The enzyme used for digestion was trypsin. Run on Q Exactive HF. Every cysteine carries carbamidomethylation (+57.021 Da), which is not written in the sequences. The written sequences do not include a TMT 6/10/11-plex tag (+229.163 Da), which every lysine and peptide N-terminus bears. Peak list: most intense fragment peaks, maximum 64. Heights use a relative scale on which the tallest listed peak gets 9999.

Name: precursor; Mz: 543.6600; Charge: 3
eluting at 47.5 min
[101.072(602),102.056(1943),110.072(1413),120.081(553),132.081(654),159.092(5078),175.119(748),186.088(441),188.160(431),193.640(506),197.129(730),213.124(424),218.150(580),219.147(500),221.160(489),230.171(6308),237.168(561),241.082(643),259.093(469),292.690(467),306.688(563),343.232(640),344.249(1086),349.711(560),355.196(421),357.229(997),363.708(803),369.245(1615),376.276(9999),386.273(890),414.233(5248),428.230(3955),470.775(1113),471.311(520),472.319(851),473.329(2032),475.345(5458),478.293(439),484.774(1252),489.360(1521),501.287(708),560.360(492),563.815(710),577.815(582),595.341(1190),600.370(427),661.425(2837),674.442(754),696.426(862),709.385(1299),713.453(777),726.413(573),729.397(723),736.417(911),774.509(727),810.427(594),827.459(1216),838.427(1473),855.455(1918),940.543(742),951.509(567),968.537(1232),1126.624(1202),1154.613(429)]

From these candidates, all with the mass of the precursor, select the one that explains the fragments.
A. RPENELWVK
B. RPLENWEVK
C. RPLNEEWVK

Choice A, RPENELWVK.

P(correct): 99%
Annotated peaks: 102.06 = imm. E; 159.09 = imm. W; 193.64 = b1 2+; 230.17 = cleaved tag; 306.69 = b3 2+; 355.20 = b4-NH3 2+; 363.71 = b4 2+; 376.28 = y1; 386.27 = b1; 428.23 = b5 2+; 475.35 = y2; 484.77 = b6 2+; 577.82 = b7 2+; 595.34 = b3-NH3; 661.43 = y3; 709.39 = b4-NH3; 726.41 = b4; 774.51 = y4; 827.46 = a5; 838.43 = b5-NH3; 855.46 = b5; 940.54 = a6; 951.51 = b6-NH3; 968.54 = b6; 1126.62 = a7; 1154.61 = b7